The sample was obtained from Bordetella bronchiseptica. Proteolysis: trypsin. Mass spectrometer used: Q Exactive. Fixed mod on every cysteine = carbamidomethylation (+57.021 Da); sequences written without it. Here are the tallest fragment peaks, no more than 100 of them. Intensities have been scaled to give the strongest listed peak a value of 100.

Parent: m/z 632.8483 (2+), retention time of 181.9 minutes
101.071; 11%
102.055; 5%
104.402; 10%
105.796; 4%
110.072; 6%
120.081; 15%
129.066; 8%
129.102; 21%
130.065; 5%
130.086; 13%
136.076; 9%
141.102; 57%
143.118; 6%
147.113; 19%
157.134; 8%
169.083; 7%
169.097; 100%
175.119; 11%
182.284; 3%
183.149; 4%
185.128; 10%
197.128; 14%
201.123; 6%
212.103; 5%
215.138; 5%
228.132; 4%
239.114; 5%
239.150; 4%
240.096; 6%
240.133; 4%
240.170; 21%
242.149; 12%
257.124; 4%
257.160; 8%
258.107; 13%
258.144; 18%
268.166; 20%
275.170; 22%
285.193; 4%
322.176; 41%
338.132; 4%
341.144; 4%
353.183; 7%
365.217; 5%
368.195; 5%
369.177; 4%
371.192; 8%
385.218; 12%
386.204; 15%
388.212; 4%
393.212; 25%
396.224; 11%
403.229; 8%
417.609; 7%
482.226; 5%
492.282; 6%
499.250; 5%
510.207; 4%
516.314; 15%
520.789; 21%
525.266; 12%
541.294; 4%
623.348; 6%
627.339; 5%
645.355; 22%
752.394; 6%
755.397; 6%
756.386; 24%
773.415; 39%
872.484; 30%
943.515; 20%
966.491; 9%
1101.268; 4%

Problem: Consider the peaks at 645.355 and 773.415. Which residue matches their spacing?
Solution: With a residue mass of 128.059, glutamine (Q) matches the gap of 128.060.

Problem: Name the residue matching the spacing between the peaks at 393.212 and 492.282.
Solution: The gap equals 99.070 and corresponds to valine (V), which has a residue mass of 99.068.

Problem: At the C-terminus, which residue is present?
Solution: Residue: lysine (K).

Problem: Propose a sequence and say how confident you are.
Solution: (pyro)-QIPAVQELQQK
Reliability: very strong

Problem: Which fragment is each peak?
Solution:
b3 322.176
y6 773.415
y7 872.484
b4 393.212
y6-NH3 756.386
y5 645.355
y2 275.170
y9^2+ 520.789
y1-H2O 129.102
internal-PAV 268.166
y8 943.515
y1 147.113
y2-NH3 258.144
y3-NH3 386.204
y4 516.314
a2 197.128
y1-NH3 130.086
y3-H2O 385.218
internal-PAVQE 525.266
Q immonium 101.071
internal-PAVQ 396.224
y2-H2O 257.160
internal-QEL 371.192
y3 403.229
internal-QEL-H2O 353.183
y6-H2O 755.397
b5 492.282
a4 365.217
y5-H2O 627.339
internal-QELQ 499.250
E immonium 102.055